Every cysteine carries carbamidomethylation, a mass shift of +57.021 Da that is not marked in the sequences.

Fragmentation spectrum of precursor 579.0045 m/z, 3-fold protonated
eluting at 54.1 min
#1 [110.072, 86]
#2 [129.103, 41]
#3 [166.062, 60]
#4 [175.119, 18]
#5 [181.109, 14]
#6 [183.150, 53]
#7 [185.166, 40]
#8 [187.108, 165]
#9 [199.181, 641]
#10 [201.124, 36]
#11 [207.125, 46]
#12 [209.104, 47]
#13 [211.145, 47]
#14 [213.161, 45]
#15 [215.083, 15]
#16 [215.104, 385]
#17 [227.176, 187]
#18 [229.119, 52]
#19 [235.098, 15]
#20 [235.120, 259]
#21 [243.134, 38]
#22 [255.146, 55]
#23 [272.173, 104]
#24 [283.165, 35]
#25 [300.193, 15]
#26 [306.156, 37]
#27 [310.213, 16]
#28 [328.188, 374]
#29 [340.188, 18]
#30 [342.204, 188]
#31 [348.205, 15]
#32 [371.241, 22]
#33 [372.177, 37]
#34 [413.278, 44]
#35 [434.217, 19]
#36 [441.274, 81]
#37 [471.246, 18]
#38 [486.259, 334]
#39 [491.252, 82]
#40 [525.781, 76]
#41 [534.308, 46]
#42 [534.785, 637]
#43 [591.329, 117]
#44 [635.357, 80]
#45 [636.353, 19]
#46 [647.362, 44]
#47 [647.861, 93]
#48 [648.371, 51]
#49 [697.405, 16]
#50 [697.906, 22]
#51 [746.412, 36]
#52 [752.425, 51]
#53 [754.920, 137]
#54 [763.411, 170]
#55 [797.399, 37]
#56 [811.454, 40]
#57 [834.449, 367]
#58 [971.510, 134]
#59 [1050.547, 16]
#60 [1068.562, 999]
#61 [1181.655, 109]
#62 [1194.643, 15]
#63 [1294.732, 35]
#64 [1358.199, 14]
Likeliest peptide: LLDVLLPHAQTYVPR - secure
Modifications: none | Calculated monoisotopic mass: 1733.9828 Da | Explained intensity: 91% | Cleavages seen: 14 of 14 | Precursor neutral mass: 1733.992 Da | Order not shown by the fragments: none
Assignments: 110.072: imm. H | 175.119: y1 | 181.109: internal-HA-28 | 183.150: internal-LP-28 | 185.166: internal-VL-28 | 187.108: internal-DV-28 | 199.181: a2 | 201.124: internal-LD-28 | 207.125: internal-PH-28 | 209.104: internal-HA | 211.145: internal-LP | 213.161: internal-VL | 215.104: internal-DV | 227.176: b2 | 229.119: internal-LD | 235.120: internal-PH | 255.146: y2-17 | 272.173: y2 | 306.156: internal-PHA | 328.188: internal-LDV | 342.204: b3 | 348.205: internal-LPH | 371.241: y3 | 413.278: a4 | 434.217: internal-PHAQ | 441.274: b4 | 486.259: y8^2+ | 525.781: y9-18^2+ | 534.308: y4 | 534.785: y9^2+ | 591.329: y10^2+ | 635.357: y5 | 647.861: y11^2+ | 697.405: y12^2+ | 697.906: y12^2+ iso1 | 746.412: y13-17^2+ | 754.920: y13^2+ | 763.411: y6 | 811.454: y14^2+ | 834.449: y7 | 971.510: y8 | 1050.547: y9-18 | 1068.562: y9 | 1181.655: y10 | 1294.732: y11

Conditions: Source organism: Homo sapiens. Fragmentation technique: HCD.